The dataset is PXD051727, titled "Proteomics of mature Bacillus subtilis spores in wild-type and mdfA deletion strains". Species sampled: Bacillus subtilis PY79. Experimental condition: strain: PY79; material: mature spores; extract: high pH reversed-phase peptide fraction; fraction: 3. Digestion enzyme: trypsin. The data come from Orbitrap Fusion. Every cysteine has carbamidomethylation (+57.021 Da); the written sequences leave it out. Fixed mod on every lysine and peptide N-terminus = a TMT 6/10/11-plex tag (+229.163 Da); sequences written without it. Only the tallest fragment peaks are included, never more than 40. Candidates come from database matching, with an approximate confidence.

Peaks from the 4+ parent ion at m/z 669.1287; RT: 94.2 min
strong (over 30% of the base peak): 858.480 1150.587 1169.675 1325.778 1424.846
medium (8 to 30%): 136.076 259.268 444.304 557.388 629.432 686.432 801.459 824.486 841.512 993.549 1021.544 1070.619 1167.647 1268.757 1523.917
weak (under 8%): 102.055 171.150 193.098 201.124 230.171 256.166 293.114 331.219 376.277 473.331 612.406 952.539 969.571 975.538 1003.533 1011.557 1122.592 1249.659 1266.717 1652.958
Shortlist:
1) TLIEDGYEVVGVVTQPDRPK (99%)
Calculated monoisotopic mass: 2672.4791 Da; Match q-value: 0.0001; Taxon: Bacillus subtilis; Residues the ladder does not order: P16-D17
What each peak is: imm. E at 102.055; imm. Y at 136.076; internal-VT at 201.124; whole tag at 230.171; internal-VVG at 256.166; internal-YE at 293.114; b1 at 331.219; y1 at 376.277; b2 at 444.304; y2 at 473.331; b3 at 557.388; y3-NH3 at 612.406; y3 at 629.432; b4 at 686.432; b5 at 801.459; y5-NH3 at 824.486; y5 at 841.512; b6 at 858.480; y6-NH3 at 952.539; y6 at 969.571; a7 at 993.549; b7-H2O at 1003.533; b7 at 1021.544; y7 at 1070.619; a8 at 1122.592; b8 at 1150.587; b9 at 1249.659; y9 at 1268.757; y10 at 1325.778; y11 at 1424.846; y12 at 1523.917; y13 at 1652.958